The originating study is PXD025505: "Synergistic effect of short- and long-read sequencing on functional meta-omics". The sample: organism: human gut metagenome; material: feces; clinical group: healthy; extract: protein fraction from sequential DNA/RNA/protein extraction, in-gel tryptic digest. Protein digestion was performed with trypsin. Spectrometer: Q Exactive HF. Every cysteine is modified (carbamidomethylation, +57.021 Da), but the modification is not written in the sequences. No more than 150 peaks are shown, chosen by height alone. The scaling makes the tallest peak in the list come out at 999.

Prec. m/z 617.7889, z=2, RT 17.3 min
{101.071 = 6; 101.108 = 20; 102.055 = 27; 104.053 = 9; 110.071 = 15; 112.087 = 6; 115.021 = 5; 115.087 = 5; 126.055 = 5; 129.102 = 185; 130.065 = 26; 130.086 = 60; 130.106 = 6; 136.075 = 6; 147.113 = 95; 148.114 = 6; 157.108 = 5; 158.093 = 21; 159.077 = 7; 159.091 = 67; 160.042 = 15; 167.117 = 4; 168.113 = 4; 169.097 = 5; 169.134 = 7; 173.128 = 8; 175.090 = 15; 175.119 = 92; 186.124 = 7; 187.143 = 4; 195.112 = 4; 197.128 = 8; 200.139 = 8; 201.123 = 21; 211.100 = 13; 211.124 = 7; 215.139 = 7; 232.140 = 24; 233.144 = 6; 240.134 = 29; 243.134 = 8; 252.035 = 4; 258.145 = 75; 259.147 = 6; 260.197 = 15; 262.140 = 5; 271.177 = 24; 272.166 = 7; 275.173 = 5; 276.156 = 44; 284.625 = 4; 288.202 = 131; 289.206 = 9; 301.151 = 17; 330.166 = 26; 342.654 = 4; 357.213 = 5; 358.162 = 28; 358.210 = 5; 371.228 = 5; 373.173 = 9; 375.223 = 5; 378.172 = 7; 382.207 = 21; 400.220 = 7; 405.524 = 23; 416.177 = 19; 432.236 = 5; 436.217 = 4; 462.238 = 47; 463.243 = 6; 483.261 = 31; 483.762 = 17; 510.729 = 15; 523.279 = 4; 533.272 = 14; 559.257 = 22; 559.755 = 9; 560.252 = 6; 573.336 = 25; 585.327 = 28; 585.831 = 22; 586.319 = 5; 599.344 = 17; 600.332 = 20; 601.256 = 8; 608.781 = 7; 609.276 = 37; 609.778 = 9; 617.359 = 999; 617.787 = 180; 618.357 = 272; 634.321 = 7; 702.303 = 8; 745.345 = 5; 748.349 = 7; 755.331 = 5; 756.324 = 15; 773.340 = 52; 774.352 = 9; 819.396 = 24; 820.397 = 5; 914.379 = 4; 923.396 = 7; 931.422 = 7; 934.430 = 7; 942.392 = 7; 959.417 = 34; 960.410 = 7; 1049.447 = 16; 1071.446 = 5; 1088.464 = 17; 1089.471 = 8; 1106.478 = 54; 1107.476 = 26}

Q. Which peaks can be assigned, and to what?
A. 101.108: a1 | 102.055: imm(E) | 129.102: y1-H2O | 130.086: y1-NH3 | 130.106: y1-H2O iso1 | 147.113: y1 | 148.114: y1 iso1 | 159.091: imm(W) | 168.113: b2-H2O | 169.097: b2-NH3 | 186.124: b2 | 258.145: y2-H2O | 259.147: y2-H2O iso1 | 276.156: y2 | 301.151: b3 | 342.654: b7-H2O++ | 378.172: b8-H2O++ | 416.177: b4 | 462.238: y3 | 463.243: y3 iso1 | 533.272: y4 | 601.256: b6 | 608.781: p-H2O++ | 609.276: p-NH3++ | 609.778: p-NH3++ iso1 | 617.787: p++ | 634.321: y5 | 702.303: b7 | 745.345: a8 | 748.349: y6 | 755.331: b8-H2O | 756.324: b8-NH3 | 773.340: b8 | 819.396: y7 | 820.397: y7 iso1 | 931.422: a9 | 934.430: y8 | 942.392: b9-NH3 | 959.417: b9 | 1049.447: y9 | 1071.446: b10-NH3 | 1088.464: b10 | 1089.471: b10 iso1 | 1106.478: y10 | 1107.476: y10 iso1

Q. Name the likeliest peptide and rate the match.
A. {"KGDDANTAWEK": 0.99}

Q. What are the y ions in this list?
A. y1, y2, y3, y4, y5, y6, y7, y8, y9 and y10.

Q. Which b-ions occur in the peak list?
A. b2, b3, b4, b6, b7, b8, b9 and b10.

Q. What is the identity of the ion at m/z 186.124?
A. m/z 186.124 corresponds to b2, i.e. the first 2 residues (KG), charge 1+.

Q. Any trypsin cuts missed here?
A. No cut occurred after K1, so the count is 1.